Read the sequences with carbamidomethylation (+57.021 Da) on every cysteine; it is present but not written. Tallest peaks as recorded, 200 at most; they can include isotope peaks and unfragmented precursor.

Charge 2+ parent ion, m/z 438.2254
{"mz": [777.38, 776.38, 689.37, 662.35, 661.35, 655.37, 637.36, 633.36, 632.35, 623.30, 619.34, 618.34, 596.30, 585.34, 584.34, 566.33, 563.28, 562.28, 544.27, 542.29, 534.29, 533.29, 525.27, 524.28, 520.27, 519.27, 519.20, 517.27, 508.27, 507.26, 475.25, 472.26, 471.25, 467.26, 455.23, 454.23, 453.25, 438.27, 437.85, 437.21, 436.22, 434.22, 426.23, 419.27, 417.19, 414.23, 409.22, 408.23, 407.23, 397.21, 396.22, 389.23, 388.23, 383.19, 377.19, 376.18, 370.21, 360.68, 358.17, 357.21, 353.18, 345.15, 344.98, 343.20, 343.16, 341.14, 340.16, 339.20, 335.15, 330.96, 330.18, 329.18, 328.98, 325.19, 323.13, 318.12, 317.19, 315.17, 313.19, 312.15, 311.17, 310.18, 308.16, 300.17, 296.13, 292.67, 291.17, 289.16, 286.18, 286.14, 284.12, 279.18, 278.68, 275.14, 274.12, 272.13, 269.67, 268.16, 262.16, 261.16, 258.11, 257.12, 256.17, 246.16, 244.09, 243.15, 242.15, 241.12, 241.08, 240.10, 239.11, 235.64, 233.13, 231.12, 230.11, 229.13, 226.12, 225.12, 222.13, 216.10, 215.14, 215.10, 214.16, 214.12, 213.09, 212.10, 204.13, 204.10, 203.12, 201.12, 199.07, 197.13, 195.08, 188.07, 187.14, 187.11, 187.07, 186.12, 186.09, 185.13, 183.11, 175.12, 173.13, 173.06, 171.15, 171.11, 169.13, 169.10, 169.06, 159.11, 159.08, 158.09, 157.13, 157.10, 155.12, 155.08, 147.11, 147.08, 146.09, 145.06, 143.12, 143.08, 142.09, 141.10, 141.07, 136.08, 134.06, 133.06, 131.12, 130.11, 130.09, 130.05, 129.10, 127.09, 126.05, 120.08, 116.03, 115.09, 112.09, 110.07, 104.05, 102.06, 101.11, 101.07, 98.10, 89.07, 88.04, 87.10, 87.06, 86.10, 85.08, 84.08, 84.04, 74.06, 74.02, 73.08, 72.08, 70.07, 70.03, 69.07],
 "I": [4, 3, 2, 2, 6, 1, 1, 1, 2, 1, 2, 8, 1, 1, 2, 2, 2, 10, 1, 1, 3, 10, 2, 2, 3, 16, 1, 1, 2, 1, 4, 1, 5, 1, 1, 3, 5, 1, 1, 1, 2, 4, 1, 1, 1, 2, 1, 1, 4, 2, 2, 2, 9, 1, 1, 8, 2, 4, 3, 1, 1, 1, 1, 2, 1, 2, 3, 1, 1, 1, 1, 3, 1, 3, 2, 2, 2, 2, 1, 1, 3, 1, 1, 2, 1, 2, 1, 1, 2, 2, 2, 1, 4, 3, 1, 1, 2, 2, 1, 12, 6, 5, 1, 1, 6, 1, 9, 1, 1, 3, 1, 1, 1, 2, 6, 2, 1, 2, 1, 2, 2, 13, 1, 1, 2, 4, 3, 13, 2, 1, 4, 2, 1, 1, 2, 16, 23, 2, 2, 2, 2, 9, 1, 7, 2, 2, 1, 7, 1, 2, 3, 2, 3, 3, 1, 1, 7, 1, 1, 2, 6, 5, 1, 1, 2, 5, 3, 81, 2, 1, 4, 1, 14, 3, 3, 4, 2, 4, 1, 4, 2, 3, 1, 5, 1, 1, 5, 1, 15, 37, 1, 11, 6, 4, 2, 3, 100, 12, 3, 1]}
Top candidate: VDVSVDGGK (confidence 0.99)
Formula: C36H62N10O15 | Calculated mass: 874.4396 Da | Cleavages seen: 8 of 8 | Stretches of unproven order: none
Fragment assignments:
* 72.08 = imm. V
* 73.08 = imm. V isotope
* 84.08 = imm. K-NH3
* 85.08 = imm. K-NH3 isotope
* 88.04 = imm. D
* 101.11 = imm. K
* 129.10 = y1-H2O
* 130.09 = y1-NH3
* 130.11 = y1-H2O isotope
* 147.11 = y1
* 186.12 = y2-H2O
* 187.11 = a2
* 204.13 = y2
* 215.10 = b2
* 261.16 = y3
* 262.16 = y3 isotope
* 286.18 = a3
* 358.17 = y4-H2O
* 376.18 = y4
* 377.19 = y4 isotope
* 383.19 = b4-H2O
* 475.25 = y5
* 544.27 = y6-H2O
* 562.28 = y6
* 563.28 = y6 isotope
* 661.35 = y7
* 662.35 = y7 isotope
* 776.38 = y8

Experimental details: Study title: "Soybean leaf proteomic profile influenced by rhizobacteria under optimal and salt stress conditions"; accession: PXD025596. The sample analysed here came from Glycine max. Experimental condition: material: leaf; setting: growth chamber, vermiculite; time: 28 days after planting. Protein cleavage by trypsin. The mass spectrometer used for acquisition was Q Exactive HF.